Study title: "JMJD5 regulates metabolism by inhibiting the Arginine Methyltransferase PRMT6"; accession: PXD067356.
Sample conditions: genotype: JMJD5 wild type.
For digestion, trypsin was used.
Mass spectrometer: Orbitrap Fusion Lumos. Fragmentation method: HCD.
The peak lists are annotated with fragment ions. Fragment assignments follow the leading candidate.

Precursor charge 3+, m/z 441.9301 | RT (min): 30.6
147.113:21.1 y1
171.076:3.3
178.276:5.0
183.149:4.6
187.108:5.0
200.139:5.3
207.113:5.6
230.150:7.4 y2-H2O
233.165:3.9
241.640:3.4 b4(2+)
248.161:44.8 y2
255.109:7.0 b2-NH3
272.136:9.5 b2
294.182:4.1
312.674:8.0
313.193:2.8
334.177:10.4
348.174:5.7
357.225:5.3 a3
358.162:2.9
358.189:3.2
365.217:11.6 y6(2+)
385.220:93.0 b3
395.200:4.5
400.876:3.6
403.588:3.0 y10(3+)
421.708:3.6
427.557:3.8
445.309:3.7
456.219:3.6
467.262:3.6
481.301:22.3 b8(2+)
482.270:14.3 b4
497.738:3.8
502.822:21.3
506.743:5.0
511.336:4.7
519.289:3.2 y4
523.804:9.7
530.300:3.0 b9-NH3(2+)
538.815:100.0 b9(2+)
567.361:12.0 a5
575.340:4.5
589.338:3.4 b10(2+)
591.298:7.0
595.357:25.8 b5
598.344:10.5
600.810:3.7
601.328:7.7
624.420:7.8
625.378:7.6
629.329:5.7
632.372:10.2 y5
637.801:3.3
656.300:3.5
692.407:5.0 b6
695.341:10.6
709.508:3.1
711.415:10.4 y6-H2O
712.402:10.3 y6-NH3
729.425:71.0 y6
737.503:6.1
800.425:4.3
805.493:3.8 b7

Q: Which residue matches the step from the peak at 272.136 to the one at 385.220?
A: The distance between the peaks is 113.084, which fits the residue mass of leucine or isoleucine (L/I), 113.084.

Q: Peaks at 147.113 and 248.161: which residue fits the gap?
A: With a residue mass of 101.048, threonine (T) matches the gap of 101.048.

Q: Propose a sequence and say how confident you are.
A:
1. DRLPLPLRDTK	confident, 99%